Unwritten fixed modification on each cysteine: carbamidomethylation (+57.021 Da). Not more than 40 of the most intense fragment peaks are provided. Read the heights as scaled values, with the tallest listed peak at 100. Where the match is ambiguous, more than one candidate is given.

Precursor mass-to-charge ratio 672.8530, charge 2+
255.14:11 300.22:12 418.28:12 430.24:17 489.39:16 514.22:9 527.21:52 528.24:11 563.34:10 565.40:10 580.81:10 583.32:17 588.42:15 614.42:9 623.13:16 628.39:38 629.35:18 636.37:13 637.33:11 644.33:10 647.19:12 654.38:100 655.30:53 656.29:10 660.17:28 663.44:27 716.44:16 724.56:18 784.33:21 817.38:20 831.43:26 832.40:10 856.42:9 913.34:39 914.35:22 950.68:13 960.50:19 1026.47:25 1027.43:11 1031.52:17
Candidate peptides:
* LAEAEDGAVATVAK (firm, 99%)
Elemental formula: C57H97N15O22; Theoretical neutral mass: 1343.6933 Da; Precursor error: -1.3 ppm; Intensity explained: 21%; Bond coverage: 8 of 13; From protein: GRIP domain-containing protein (CHLRE_09g398808v5, A0A2K3DEU8); Organism: Chlamydomonas reinhardtii
Identified fragments:
300.22 y3-NH3
418.28 y4
489.39 y5
514.22 b5
580.81 y12++
588.42 y6
716.44 y8
831.43 y9
832.40 y9 isotope
856.42 b9
960.50 y10
1031.52 y11

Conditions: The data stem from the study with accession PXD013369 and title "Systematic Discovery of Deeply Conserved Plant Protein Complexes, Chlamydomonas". Sample species: Chlamydomonas reinhardtii. Sample details: run type: fraction series; material: whole cells; fraction: 50. Digested with trypsin. Fragmentation was carried out by CID. Fragments were measured at unit resolution, so match them within 0.5 m/z.